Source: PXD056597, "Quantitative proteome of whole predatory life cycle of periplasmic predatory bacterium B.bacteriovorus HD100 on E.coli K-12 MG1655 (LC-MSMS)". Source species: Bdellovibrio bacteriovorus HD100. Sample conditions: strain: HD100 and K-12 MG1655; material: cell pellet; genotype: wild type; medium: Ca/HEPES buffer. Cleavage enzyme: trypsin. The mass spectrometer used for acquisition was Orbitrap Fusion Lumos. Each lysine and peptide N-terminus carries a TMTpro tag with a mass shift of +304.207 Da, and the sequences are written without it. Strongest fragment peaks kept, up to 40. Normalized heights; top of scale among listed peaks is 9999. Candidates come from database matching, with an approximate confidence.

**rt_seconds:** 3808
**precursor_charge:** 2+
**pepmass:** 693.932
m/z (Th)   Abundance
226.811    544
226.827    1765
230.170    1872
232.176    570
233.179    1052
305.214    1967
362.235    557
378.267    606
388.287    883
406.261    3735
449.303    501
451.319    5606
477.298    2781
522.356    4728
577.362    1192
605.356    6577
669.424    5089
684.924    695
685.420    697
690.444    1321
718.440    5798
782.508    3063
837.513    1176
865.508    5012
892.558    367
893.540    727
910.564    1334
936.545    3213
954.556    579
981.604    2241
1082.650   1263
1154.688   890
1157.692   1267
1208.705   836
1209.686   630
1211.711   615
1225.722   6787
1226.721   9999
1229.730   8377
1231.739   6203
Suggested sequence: TAQLFAK
Est. probability: 99%
Mods: only the fixed ones; Monoisotopic mass: 1385.8528 Da; Bond coverage: 6 of 6; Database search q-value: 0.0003; Protein: D-alanyl-D-alanine carboxypeptidease, putative (Bd1951, Q6MLQ6); Protein's organism: Bdellovibrio bacteriovorus; Precursor neutral mass: 1385.849 Da
What each peak is: whole tag (305.21) | a1 (378.27) | b1 (406.26) | a2 (449.30) | y1 (451.32) | b2 (477.30) | y2 (522.36) | a3 (577.36) | b3 (605.36) | y3 (669.42) | parent-H2O²⁺ (684.92) | parent-NH3²⁺ (685.42) | a4 (690.44) | b4 (718.44) | y4 (782.51) | a5 (837.51) | b5 (865.51) | y5-NH3 (893.54) | y5 (910.56) | b6 (936.55) | y6 (981.60)